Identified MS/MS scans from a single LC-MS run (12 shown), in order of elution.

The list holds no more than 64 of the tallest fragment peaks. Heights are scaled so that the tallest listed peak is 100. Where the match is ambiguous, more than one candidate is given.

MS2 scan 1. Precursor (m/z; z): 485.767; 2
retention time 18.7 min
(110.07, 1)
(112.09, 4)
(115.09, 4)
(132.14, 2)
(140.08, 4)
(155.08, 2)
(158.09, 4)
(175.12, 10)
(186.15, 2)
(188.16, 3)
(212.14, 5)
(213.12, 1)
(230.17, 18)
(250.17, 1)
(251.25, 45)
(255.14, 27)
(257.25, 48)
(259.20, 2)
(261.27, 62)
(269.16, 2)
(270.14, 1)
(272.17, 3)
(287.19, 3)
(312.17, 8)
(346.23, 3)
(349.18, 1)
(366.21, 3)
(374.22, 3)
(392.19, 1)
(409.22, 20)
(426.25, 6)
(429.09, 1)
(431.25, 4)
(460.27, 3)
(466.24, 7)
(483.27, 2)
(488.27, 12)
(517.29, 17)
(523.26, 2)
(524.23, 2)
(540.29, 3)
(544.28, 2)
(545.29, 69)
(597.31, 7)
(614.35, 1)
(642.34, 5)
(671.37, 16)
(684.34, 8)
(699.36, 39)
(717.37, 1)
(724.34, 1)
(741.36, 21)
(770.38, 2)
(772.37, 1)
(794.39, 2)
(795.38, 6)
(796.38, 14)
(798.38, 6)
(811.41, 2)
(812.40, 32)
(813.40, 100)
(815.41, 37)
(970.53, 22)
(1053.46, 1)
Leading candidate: [TMT6plex]-GSGGGPGPR
Confidence: 99%
Lower-ranked matches: none
Mods: a TMT 6/10/11-plex tag on the N-terminus | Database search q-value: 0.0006
Assignments:
- 545.29: b5
- 699.36: b7
- 255.14: y2-NH3
- 970.53: prec
- 409.22: y4-NH3
- 230.17: tag ion
- 517.29: a5
- 671.37: a7
- 488.27: b4
- 175.12: y1
- 312.17: y3-NH3
- 684.34: y8
- 597.31: y7
- 466.24: y5-NH3
- 426.25: y4
- 642.34: b6
- 112.09: imm R-NH3
- 158.09: y1-NH3
- 431.25: b3
- 272.17: y2
- 346.23: a2
- 374.22: b2
- 460.27: a4
- 540.29: y6
- 287.19: b1
- 483.27: y5
- 523.26: y6-NH3
- 259.20: a1
- 614.35: a6

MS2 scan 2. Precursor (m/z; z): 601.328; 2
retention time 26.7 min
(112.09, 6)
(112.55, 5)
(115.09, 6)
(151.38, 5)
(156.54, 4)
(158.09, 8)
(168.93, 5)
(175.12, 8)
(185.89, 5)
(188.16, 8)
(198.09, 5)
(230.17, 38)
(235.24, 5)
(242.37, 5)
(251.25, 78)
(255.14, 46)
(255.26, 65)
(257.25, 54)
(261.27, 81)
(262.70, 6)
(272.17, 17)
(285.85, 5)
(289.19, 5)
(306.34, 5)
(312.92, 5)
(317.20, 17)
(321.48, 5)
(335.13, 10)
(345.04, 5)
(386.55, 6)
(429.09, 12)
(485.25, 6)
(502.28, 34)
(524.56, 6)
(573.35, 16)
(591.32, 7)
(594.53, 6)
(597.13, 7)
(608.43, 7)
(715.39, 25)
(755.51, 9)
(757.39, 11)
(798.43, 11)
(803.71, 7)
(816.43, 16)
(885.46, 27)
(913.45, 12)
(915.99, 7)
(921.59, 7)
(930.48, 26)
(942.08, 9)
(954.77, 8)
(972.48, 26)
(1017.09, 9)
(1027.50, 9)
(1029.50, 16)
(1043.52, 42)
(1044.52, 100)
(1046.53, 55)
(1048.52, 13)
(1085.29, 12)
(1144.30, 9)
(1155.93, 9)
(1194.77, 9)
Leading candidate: [TMT6plex]-SQGVNTNPR
Confidence: 99%
Lower-ranked matches: none
Mods: a TMT 6/10/11-plex tag on the N-terminus | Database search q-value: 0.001
Assignments:
- 255.14: y2-NH3
- 230.17: tag ion
- 502.28: b3
- 885.46: y8
- 930.48: b7
- 715.39: b5
- 317.20: b1
- 272.17: y2
- 816.43: b6
- 913.45: b7-NH3
- 757.39: y7
- 798.43: b6-H2O
- 175.12: y1
- 158.09: y1-NH3
- 485.25: b3-NH3
- 112.09: imm R-NH3

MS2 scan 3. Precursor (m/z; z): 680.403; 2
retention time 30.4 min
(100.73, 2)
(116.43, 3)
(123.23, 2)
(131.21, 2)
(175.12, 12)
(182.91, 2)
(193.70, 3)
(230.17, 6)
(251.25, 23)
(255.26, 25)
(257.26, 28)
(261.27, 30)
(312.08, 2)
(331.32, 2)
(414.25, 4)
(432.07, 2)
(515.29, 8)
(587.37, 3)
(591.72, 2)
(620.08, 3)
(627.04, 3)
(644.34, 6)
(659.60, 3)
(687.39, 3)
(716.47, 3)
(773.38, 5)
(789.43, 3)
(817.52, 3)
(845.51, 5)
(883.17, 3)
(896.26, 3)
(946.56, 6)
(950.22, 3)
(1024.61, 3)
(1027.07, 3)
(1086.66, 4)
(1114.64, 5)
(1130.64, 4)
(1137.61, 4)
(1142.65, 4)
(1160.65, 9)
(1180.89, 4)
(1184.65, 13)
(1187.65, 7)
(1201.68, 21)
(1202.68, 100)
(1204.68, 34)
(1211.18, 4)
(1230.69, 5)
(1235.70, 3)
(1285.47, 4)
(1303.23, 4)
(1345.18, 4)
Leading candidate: [TMT6plex]-K[TMT6plex]EETPAAR
Confidence: 90%
Lower-ranked matches: none
Mods: a TMT 6/10/11-plex tag on the N-terminus and a TMT 6/10/11-plex tag on K1 | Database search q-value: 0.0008
Assignments:
- 175.12: y1
- 515.29: y5
- 230.17: tag ion
- 644.34: y6
- 946.56: b4
- 845.51: b3
- 773.38: y7
- 414.25: y4
- 716.47: b2
- 817.52: a3

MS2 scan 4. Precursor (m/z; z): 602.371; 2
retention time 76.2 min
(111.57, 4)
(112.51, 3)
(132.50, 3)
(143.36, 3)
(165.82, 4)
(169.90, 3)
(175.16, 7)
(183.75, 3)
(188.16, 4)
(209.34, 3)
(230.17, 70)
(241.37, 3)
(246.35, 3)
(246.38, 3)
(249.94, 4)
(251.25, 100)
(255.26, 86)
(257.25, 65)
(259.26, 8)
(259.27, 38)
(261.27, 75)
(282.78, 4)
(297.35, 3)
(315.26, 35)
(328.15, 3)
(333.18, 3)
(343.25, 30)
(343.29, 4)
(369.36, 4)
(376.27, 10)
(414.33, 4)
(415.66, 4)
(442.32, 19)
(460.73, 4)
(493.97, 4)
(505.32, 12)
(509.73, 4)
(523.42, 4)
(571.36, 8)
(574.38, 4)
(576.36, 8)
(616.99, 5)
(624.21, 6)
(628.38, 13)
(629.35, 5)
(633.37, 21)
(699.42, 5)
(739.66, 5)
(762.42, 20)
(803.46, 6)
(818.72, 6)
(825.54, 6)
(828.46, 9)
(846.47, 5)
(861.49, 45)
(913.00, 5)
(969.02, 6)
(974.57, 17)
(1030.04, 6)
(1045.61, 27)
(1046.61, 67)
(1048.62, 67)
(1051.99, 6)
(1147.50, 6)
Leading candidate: [TMT6plex]-IVEGAEK[TMT6plex]
Confidence: 98%
Lower-ranked matches: none
Mods: a TMT 6/10/11-plex tag on the N-terminus and a TMT 6/10/11-plex tag on K7 | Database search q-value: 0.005
Assignments:
- 230.17: tag ion
- 861.49: y6
- 315.26: a1
- 343.25: b1
- 633.37: y4
- 762.42: y5
- 442.32: b2
- 628.38: b4
- 505.32: y2
- 376.27: y1
- 828.46: b6
- 571.36: b3
- 576.36: y3
- 699.42: b5
- 414.33: a2

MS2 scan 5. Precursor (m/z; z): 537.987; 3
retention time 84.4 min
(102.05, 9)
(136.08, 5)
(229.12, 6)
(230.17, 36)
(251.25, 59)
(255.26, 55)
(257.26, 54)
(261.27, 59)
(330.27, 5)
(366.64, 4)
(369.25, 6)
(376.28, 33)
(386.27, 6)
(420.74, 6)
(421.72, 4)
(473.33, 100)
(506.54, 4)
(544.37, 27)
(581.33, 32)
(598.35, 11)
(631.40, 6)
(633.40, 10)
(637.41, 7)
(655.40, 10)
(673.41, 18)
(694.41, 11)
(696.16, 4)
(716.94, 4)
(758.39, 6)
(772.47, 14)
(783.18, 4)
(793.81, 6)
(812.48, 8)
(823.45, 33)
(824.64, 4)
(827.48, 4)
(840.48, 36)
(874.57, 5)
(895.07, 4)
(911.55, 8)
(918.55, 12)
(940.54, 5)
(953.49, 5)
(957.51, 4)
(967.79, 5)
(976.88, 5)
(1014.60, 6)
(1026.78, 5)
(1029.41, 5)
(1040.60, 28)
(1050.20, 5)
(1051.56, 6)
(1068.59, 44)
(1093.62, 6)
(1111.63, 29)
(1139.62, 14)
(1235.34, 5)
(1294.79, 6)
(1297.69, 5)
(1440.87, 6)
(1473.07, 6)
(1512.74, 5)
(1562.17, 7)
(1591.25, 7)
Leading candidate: [TMT6plex]-RPDIEVEAPK[TMT6plex]
Confidence: 99%
Lower-ranked matches: none
Mods: a TMT 6/10/11-plex tag on the N-terminus and a TMT 6/10/11-plex tag on K10 | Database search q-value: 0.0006
Assignments:
- 473.33: y2
- 1068.59: b7
- 840.48: b5
- 230.17: tag ion
- 823.45: b5-NH3
- 376.28: y1
- 581.33: b3-NH3
- 1111.63: y8-H2O
- 1040.60: a7
- 544.37: y3
- 673.41: y4
- 772.47: y5
- 1139.62: b8
- 598.35: b3
- 694.41: b4-NH3
- 655.40: y4-H2O
- 102.05: imm E
- 812.48: a5
- 386.27: b1
- 1014.60: y7
- 1051.56: b7-NH3
- 229.12: int DI
- 420.74: b5++

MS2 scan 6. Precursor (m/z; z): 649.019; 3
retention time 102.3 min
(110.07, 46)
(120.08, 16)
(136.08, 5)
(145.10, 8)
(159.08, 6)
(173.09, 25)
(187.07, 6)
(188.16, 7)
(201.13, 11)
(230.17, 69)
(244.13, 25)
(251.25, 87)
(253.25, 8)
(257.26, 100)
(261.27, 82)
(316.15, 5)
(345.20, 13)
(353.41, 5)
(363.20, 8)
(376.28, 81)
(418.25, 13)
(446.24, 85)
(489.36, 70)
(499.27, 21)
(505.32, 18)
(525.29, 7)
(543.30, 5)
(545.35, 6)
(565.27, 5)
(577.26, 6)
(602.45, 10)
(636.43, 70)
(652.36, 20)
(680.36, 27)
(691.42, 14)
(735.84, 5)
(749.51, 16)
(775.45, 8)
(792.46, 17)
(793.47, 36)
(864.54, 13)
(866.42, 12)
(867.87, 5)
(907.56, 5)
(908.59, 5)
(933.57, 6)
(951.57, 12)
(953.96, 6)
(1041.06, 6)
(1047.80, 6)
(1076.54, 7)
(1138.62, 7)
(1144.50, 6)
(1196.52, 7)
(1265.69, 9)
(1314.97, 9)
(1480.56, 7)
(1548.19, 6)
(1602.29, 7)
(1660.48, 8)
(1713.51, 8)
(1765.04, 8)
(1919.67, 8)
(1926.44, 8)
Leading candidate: [TMT6plex]-DTPHGEQSDLFIK[TMT6plex]
Confidence: 99%
Lower-ranked matches: none
Mods: a TMT 6/10/11-plex tag on the N-terminus and a TMT 6/10/11-plex tag on K13 | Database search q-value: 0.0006
Assignments:
- 446.24: b2
- 376.28: y1
- 636.43: y3
- 489.36: y2
- 230.17: tag ion
- 110.07: imm H
- 680.36: b4
- 652.36: a4
- 749.51: y4
- 120.08: imm F
- 864.54: y5
- 418.25: a2
- 345.20: b1
- 951.57: y6
- 866.42: b6
- 1265.69: y9
- 525.29: b3-H2O
- 933.57: y6-H2O
- 159.08: int GE-CO
- 187.07: int GE
- 543.30: b3
- 316.15: int SDL

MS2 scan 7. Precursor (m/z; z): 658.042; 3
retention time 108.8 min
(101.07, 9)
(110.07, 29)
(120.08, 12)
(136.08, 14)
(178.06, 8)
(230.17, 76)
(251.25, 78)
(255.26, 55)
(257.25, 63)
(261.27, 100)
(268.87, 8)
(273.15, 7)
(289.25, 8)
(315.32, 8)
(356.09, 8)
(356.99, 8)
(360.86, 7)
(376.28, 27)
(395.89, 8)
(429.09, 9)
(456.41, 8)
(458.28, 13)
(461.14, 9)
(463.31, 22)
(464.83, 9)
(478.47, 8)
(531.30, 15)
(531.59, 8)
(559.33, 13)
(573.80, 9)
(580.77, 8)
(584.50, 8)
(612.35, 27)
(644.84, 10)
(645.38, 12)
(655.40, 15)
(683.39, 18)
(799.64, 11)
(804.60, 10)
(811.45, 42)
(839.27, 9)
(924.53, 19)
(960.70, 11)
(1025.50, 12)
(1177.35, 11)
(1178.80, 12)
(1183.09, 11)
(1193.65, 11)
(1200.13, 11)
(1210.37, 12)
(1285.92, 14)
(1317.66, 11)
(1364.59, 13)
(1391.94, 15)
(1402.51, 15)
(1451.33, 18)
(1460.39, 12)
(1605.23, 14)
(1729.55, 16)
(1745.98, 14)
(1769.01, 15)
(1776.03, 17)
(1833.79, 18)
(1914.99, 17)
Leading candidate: [TMT6plex]-VEPGAQITEQNISK[TMT6plex]
Confidence: 90%
Lower-ranked matches: none
Mods: a TMT 6/10/11-plex tag on the N-terminus and a TMT 6/10/11-plex tag on K14 | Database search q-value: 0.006
Assignments:
- 230.17: tag ion
- 811.45: b6
- 376.28: y1
- 612.35: b4
- 463.31: y2
- 924.53: b7
- 683.39: b5
- 655.40: a5
- 458.28: b2
- 101.07: imm Q

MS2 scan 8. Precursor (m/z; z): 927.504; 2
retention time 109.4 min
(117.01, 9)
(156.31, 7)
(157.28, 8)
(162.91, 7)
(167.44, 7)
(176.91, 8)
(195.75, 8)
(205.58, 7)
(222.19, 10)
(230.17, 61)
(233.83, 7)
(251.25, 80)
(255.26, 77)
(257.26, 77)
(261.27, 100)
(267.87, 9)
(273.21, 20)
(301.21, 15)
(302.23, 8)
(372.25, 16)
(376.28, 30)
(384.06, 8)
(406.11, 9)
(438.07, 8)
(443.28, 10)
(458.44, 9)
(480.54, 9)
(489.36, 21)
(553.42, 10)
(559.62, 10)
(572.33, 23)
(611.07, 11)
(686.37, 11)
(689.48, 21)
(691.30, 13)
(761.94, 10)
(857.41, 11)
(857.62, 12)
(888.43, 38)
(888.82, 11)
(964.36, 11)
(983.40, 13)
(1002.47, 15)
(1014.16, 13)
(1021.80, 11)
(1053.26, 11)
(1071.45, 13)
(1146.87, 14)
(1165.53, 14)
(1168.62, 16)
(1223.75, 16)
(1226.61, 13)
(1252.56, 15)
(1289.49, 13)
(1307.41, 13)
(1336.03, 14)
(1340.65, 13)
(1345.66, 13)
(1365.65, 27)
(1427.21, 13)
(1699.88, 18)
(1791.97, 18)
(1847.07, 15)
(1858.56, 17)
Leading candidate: [TMT6plex]-AAAENSDNYSLIK[TMT6plex]
Confidence: 99%
Lower-ranked matches: none
Mods: a TMT 6/10/11-plex tag on the N-terminus and a TMT 6/10/11-plex tag on K13 | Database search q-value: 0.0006
Assignments:
- 230.17: tag ion
- 888.43: b7
- 376.28: y1
- 1365.65: b11
- 572.33: b4
- 489.36: y2
- 689.48: y4
- 273.21: a1
- 372.25: b2
- 1252.56: b10
- 301.21: b1
- 1002.47: b8
- 1165.53: b9
- 686.37: b5
- 443.28: b3

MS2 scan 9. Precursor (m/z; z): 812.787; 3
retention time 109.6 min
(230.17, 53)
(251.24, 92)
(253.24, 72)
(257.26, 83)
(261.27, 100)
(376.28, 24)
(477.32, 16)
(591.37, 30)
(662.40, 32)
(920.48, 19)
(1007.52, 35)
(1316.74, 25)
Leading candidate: [TMT6plex]-LK[TMT6plex]ETQEELSEEANTK[TMT6plex]
Confidence: 99%
Lower-ranked matches: none
Mods: a TMT 6/10/11-plex tag on the N-terminus, a TMT 6/10/11-plex tag on K2 and a TMT 6/10/11-plex tag on K15 | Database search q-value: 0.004
Assignments:
- 230.17: tag ion
- 1007.52: y7
- 662.40: y4
- 591.37: y3
- 1316.74: b7
- 376.28: y1
- 920.48: y6
- 477.32: y2

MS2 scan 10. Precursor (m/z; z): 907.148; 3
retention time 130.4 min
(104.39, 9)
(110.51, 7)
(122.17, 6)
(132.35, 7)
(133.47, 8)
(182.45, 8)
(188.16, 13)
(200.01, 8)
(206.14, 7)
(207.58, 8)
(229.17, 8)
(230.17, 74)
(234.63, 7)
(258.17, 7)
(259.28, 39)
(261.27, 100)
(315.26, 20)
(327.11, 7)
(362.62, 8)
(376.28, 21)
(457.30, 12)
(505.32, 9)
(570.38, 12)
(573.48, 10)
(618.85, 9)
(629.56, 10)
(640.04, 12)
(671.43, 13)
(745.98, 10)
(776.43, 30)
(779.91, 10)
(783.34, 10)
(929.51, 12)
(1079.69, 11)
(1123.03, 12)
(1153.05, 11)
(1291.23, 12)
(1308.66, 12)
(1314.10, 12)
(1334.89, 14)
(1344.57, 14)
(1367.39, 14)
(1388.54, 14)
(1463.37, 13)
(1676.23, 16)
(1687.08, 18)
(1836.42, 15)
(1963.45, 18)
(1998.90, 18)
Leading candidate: [TMT6plex]-LGGLETESEYK[TMT6plex]YDGVDEK[TMT6plex]
Confidence: 90%
Lower-ranked matches: none
Mods: a TMT 6/10/11-plex tag on the N-terminus, a TMT 6/10/11-plex tag on K11 and a TMT 6/10/11-plex tag on K18 | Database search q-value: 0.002
Assignments:
- 230.17: tag ion
- 776.43: y5
- 376.28: y1
- 315.26: a1
- 1308.66: b10
- 570.38: b4
- 457.30: b3
- 929.51: b7
- 505.32: y2

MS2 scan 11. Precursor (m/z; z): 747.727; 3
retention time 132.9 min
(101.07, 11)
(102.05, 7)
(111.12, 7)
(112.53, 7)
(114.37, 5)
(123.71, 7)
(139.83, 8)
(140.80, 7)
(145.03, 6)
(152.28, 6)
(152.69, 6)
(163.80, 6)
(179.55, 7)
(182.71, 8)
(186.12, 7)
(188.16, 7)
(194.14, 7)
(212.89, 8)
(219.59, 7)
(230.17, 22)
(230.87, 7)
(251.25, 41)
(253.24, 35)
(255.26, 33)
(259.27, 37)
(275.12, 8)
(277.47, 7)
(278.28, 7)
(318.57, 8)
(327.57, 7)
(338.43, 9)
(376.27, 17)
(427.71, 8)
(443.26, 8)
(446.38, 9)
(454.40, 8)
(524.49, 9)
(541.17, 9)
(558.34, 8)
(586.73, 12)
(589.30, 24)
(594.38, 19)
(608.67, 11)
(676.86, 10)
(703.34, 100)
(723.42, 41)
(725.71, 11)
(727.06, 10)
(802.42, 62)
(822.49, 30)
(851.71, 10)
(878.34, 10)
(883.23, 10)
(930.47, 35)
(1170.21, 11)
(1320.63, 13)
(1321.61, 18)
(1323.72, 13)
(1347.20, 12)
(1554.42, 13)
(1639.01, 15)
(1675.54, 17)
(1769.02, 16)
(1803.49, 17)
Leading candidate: [TMT6plex]-ETENVQSSSEVVEAFK[TMT6plex]
Confidence: 99%
Lower-ranked matches: none
Mods: a TMT 6/10/11-plex tag on the N-terminus and a TMT 6/10/11-plex tag on K16 | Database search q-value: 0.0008
Assignments:
- 703.34: b4
- 802.42: b5
- 723.42: y4
- 930.47: b6
- 822.49: y5
- 589.30: b3
- 230.17: tag ion
- 594.38: y3
- 376.27: y1
- 1320.63: b10
- 101.07: imm Q
- 102.05: imm E

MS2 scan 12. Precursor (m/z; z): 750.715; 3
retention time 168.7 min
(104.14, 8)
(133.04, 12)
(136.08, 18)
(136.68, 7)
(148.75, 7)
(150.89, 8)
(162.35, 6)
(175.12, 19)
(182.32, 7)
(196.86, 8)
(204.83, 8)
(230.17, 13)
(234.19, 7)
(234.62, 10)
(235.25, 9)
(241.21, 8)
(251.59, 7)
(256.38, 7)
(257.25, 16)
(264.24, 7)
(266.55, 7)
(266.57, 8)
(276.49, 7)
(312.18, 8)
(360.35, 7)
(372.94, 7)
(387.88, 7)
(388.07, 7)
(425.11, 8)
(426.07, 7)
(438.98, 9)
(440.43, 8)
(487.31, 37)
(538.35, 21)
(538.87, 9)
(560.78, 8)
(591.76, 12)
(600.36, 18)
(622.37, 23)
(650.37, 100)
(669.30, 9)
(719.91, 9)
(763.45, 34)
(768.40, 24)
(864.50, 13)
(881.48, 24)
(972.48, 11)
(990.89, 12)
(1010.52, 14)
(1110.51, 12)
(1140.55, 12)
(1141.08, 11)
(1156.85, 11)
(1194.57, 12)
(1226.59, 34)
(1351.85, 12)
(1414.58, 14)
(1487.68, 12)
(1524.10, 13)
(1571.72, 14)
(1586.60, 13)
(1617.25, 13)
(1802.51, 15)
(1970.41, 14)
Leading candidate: [TMT6plex]-SLGYLTC[Carbamidomethyl]SEELDDILHR
Confidence: 99%
Lower-ranked matches: none
Mods: a TMT 6/10/11-plex tag on the N-terminus and carbamidomethylation on C7 | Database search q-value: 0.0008
Assignments:
- 650.37: b4
- 487.31: b3
- 763.45: b5
- 1226.59: y10
- 881.48: y7
- 768.40: y6
- 622.37: a4
- 538.35: y4
- 175.12: y1
- 136.08: imm Y
- 1010.52: y8
- 864.50: b6
- 230.17: tag ion
- 133.04: imm C(cam)
- 1487.68: y12
- 312.18: y2

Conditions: Species of origin: Mytilus galloprovincialis. Experimental condition: run type: fraction series; material: gills; mixed conditions: control, solvent control (acetone) and TDCPP 10 µg/L at 7 and 28 days; extract: high pH reversed-phase peptide fraction; fraction: fraction 3. The proteins were cleaved with trypsin. MS instrument: LTQ Orbitrap Elite.